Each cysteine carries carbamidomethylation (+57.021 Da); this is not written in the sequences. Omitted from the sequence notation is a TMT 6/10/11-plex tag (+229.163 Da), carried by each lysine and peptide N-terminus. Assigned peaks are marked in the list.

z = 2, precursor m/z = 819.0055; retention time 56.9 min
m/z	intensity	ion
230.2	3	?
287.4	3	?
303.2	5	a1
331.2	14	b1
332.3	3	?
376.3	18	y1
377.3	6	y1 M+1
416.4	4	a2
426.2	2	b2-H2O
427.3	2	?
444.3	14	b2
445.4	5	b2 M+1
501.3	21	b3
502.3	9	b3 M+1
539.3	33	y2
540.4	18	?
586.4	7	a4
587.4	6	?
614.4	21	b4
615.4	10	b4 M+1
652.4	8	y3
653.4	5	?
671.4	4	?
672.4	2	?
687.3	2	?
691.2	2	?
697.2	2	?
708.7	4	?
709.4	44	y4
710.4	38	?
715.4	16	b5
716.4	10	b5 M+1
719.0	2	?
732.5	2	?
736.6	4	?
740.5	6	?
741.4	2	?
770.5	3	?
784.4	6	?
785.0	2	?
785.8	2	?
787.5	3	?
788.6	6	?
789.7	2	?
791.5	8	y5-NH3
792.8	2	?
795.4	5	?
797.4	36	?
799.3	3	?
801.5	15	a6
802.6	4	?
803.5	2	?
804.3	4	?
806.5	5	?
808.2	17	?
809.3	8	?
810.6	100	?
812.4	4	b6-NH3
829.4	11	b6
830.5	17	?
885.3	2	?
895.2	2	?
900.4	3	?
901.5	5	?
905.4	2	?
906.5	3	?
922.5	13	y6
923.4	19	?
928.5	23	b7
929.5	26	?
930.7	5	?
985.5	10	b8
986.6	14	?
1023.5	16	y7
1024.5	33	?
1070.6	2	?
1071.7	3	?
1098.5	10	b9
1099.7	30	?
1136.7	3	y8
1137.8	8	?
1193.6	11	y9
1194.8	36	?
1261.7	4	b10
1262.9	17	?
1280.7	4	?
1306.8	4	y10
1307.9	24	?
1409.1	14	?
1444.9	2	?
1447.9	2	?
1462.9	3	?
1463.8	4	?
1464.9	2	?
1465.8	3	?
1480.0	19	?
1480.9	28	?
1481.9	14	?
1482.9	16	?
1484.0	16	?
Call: TLGLTNVGIYK
Certainty: secure
Modifications: only the fixed ones; Elemental formula: C70[13C]8H131N15[15N]2O20; Precursor mass error: -0.1 ppm; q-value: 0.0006; Organism: Mus musculus

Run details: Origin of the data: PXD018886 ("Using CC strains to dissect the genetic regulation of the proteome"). The origin of the sample is Mus musculus. Conditions of this sample: material: liver; strain: Collaborative Cross inbred strains (mixed); mixed: 10 Collaborative Cross mice of both sexes plus pooled reference channel. Digestion was done with trypsin. Acquisition: CID on Orbitrap Fusion Lumos. Fragment masses are of low resolution, good to about 0.5 m/z.